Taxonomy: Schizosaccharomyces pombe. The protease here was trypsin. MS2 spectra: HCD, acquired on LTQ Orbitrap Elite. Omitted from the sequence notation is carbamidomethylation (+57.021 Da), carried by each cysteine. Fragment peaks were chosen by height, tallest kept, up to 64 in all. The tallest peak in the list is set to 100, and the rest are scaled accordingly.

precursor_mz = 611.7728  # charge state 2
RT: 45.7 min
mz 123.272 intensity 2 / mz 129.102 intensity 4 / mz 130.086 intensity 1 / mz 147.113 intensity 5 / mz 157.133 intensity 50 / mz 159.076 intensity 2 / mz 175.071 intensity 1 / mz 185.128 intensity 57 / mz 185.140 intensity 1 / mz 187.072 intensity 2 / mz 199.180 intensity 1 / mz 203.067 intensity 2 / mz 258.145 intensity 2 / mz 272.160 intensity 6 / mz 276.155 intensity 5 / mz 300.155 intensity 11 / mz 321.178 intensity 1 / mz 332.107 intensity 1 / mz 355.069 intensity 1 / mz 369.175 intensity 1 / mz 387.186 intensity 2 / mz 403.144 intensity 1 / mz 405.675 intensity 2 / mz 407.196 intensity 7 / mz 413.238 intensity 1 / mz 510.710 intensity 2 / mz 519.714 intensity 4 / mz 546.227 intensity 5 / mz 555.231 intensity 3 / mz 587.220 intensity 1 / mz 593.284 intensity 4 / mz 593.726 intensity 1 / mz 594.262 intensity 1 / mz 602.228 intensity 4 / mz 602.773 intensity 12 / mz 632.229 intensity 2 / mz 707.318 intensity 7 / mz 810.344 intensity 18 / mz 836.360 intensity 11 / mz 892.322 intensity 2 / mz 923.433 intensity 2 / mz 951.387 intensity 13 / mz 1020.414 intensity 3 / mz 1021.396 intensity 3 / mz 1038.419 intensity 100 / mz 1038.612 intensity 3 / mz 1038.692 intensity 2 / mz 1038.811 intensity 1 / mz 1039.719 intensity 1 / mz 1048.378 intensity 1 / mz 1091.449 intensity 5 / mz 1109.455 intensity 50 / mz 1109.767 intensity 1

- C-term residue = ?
  Lysine, i.e. K.

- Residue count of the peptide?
  Its length is 10 residues.

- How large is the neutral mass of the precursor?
  1221.531 Da, the result of (m/z minus 1.00728) times 2.

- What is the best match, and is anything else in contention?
  IASDENWMEK 99%

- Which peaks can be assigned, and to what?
  y8 at 1038.419 | b2 at 185.128 | y9 at 1109.455 | a2 at 157.133 | y7 at 951.387 | prec-H2O²⁺ at 602.773 | y6 at 836.360 | y5 at 707.318 | y3 at 407.196 | b3 at 272.160 | y2 at 276.155 | y1 at 147.113 | y9-H2O²⁺ at 546.227 | y9-H2O at 1091.449 | y8²⁺ at 519.714 | y1-H2O at 129.102 | y9²⁺ at 555.231 | y8-NH3 at 1021.396 | y8-H2O at 1020.414 | int. AS at 159.076 | int. SD at 203.067 | b4 at 387.186 | y8-H2O²⁺ at 510.710 | y2-H2O at 258.145 | y1-NH3 at 130.086 | b4-H2O at 369.175 | int. ASDE at 403.144 | int. SDE at 332.107 | int. SD-CO at 175.071

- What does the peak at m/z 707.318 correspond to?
  The signal at m/z 707.318 is annotated y5: the last 5 residues (NWMEK), charge 1+.

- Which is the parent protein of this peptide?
  Pre-mRNA-splicing factor cwf28 (cwf28, O43031), residues 58 to 67.

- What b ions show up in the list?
  b2, b3 and b4.